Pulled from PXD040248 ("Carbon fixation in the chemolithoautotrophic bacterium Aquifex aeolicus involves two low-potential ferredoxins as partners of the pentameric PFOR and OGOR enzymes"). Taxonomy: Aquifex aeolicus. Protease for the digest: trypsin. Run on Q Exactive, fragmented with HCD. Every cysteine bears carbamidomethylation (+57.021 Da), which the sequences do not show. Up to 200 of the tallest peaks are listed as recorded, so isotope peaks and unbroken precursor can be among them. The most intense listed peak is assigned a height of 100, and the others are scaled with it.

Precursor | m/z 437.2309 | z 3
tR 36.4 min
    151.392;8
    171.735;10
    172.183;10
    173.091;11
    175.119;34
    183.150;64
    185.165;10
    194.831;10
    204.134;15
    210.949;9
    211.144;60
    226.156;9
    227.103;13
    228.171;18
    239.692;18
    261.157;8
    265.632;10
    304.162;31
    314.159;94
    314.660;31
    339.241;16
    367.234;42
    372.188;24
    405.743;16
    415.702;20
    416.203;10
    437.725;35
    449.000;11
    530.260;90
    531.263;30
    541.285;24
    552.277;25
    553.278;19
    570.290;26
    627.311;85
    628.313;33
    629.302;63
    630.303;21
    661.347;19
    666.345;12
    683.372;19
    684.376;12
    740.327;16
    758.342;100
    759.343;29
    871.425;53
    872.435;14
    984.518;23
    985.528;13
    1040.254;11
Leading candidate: NKEPTLPPEER
Confidence: confident, 99%
Modifications: none
Molecular formula: C56H92N16O20
Calculated mass: 1308.6674 Da
Explained intensity: 42%
Bonds covered: 6 of 10
From protein: Glutamate synthase small subunit gltD (gltD, O67845)
Protein positions: 11-21
Protein's organism: Aquifex aeolicus
Precursor neutral mass: 1308.671 Da
Residues the ladder does not order: N1-E3, P4-T5, P8-E9
What each peak is:
314.159	y5 2+
530.260	y4
627.311	y5
175.119	y1
628.313	y5 M+1
314.660	y5 2+ M+1
304.162	y2
531.263	y4 M+1
570.290	b5
552.277	b5-H2O
372.188	b3
683.372	b6
553.278	b5-H2O M+1
684.376	b6 M+1
666.345	b6-NH3
265.632	y4 2+